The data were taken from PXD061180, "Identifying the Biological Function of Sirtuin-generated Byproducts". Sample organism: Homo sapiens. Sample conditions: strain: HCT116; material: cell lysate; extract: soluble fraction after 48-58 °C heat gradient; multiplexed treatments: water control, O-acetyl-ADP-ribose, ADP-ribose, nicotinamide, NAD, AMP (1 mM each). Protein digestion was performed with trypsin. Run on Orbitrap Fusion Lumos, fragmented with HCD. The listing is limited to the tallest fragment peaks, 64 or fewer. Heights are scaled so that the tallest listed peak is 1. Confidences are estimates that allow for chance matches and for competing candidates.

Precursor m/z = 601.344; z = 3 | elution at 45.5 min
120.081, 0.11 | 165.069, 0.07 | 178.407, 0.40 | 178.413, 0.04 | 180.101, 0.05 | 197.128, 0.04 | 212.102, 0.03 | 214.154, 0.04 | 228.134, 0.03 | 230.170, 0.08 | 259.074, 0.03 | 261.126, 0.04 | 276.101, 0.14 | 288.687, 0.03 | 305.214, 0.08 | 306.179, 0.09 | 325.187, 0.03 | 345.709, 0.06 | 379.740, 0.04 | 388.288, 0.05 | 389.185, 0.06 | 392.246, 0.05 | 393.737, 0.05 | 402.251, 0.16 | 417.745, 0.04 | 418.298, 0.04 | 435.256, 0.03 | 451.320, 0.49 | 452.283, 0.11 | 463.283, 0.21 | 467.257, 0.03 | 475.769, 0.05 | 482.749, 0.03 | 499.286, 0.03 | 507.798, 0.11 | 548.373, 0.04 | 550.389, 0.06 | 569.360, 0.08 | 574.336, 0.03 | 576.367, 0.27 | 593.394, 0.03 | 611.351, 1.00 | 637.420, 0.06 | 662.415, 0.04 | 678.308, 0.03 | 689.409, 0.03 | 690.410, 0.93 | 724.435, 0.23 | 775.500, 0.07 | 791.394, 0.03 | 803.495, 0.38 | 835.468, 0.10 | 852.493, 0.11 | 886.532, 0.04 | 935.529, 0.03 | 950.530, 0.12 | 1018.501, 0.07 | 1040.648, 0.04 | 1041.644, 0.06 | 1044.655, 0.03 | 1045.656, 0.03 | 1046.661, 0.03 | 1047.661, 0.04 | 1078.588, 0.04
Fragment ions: 451.32 [y1], 611.35 [y2], 306.18 [y2(2+)], 724.44 [y3], 852.49 [y4], 392.25 [b1], 463.28 [b2], 576.37 [b3], 690.41 [b4], 803.50 [b5], 950.53 [b6], 1078.59 [b7], 835.47 [y4-NH3], 935.53 [y5-CH4SO], 886.53 [b6-CH4SO], 548.37 [a3], 662.42 [a4], 775.50 [a5], 228.13 [internal-LN], 261.13 [internal-LM(+15.99)], 276.10 [internal-M(+15.99)Q], 389.19 [internal-LM(+15.99)Q], 305.21 [whole tag]
Proposed peptides: {"(+304.21)-SALNLM(+15.99)QIC(+57.02)K(+304.21)": "99%"}
PTMs: a TMTpro tag on the N-terminus, oxidation on M6, carbamidomethylation on C9 and a TMTpro tag on K10 | Calculated mass: 1801.0087 Da | Share of listed intensity explained: 65% | Backbone bonds with an ion: 9 of 9 | From protein: Ribonuclease P protein subunit p30 (RPP30, P78346) | Position in protein: 172-181 | Observed mass: 1801.010 Da | Order not fixed by the main ion series: none